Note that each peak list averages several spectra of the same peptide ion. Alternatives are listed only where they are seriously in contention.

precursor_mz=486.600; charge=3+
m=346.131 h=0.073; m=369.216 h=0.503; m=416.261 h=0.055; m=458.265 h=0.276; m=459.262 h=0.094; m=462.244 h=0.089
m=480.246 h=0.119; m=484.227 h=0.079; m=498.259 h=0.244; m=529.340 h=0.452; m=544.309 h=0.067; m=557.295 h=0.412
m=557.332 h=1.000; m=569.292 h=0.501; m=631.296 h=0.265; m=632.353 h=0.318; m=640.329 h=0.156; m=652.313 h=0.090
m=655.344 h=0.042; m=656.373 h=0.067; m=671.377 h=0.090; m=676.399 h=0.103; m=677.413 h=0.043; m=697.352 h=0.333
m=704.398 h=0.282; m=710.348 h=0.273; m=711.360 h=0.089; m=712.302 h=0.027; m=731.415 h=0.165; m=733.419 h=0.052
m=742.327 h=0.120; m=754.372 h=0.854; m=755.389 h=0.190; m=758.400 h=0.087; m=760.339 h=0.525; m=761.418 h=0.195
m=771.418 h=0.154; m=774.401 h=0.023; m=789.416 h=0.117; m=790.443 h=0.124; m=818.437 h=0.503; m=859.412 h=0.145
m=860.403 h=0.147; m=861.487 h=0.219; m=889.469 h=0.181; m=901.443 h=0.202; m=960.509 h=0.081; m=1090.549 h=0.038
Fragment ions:
369.216 y3 +PPR
498.259 y4 +E
569.292 y5 +A
640.329 y6 +A
697.352 y7 +G
754.372 y8 +G
901.443 y9 +F
458.265 b4
557.332 b5 +V
704.398 b6 +F
761.418 b7 +G
818.437 b8 +G
889.469 b9 +A
960.509 b10 +A
480.246 y4-H2O
529.340 a5
676.399 a6
733.419 a7
790.443 a8
861.487 a9
459.262 b4 iso1
677.413 a6 iso1
Ranked matches:
* RLTSVFGGAAEPPR 0.99
Mods: none; Formula: C64H104N20O19; Calculated monoisotopic mass: 1456.7787 Da; Intensity explained: 64%

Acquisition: Species sampled: Zea mays. The peptide ions were fragmented by CID.